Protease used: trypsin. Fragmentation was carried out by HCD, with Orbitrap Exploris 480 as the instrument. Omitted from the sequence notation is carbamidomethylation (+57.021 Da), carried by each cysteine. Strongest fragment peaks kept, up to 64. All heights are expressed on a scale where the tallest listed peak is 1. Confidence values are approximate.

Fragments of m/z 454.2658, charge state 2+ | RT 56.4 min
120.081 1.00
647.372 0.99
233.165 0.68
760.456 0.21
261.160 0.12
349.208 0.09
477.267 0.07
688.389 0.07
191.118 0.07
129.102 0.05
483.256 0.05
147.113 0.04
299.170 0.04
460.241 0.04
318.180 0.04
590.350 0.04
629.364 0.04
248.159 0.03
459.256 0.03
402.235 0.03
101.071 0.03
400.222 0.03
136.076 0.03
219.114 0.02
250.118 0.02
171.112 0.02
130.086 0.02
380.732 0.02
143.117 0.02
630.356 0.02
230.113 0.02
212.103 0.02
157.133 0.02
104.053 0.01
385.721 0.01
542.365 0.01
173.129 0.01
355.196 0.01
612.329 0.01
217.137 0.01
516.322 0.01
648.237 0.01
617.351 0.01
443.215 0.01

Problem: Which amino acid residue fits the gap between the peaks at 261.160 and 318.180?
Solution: Subtraction gives 57.020, which matches the residue mass of glycine (G) (57.021).

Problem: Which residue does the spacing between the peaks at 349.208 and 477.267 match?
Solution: Gap: 128.059 | Match: glutamine (Q) | Residue mass: 128.059

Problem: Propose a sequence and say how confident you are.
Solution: FLGIQTTK
Posterior probability: 99%

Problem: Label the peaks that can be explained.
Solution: F immonium at 120.081; y6 at 647.372; a2 at 233.165; y7 at 760.456; b2 at 261.160; y3 at 349.208; y4 at 477.267; y1-H2O at 129.102; y1 at 147.113; internal GIQ at 299.170; y4-NH3 at 460.241; b3 at 318.180; y5 at 590.350; y6-H2O at 629.364; y2 at 248.159; y4-H2O at 459.256; Q immonium at 101.071; internal GIQT at 400.222; internal LG at 171.112; y1-NH3 at 130.086; y7^2 at 380.732; internal LG-CO at 143.117; internal QT at 230.113; internal QT-H2O at 212.103

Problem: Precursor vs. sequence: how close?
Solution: A theoretical m/z of 454.2660 puts the error at -0.5 ppm.

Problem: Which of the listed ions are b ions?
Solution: b2 and b3.

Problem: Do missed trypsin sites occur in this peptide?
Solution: No missed cleavages.